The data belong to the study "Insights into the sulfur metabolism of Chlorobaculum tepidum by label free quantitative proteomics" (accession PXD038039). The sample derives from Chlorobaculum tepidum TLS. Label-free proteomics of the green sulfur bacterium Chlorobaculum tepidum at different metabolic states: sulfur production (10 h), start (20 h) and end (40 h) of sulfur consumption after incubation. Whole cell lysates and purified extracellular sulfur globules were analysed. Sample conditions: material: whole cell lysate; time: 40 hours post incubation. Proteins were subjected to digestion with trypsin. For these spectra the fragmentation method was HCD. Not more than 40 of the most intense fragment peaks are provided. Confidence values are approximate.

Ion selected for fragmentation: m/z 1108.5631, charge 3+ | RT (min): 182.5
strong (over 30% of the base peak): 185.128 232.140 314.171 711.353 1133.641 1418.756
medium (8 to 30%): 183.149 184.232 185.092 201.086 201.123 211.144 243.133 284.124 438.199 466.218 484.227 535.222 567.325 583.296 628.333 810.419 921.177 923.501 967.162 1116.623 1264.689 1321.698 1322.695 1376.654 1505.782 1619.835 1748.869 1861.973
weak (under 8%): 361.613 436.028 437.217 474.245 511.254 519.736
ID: LAEMGFSVGQTIEVIENSPGMPLLVQVHDGR
Confidence: near certain, 99%
Competing matches: nothing close
Mods: none; Calculated monoisotopic mass: 3322.6690 Da; Precursor error: -0.5 ppm; Bond coverage: 16 of 30; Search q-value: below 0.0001; From protein: Ferrous iron transporter FeoA-like domain-containing protein (CT1744, Q8KBP1); Taxon: Chlorobaculum tepidum
Peak identities:
183.149 → int PL-CO
185.092 → int SP
185.128 → b2
201.086 → int AE
211.144 → int PL
232.140 → y2
243.133 → int IE
314.171 → b3
466.218 → y4-H2O
484.227 → y4
567.325 → y10(2+)
583.296 → y5
711.353 → y6
810.419 → y7
923.501 → y8
1116.623 → y10-NH3
1133.641 → y10
1264.689 → y11
1321.698 → y12
1322.695 → y12+i
1418.756 → y13
1505.782 → y14
1619.835 → y15
1748.869 → y16
1861.973 → y17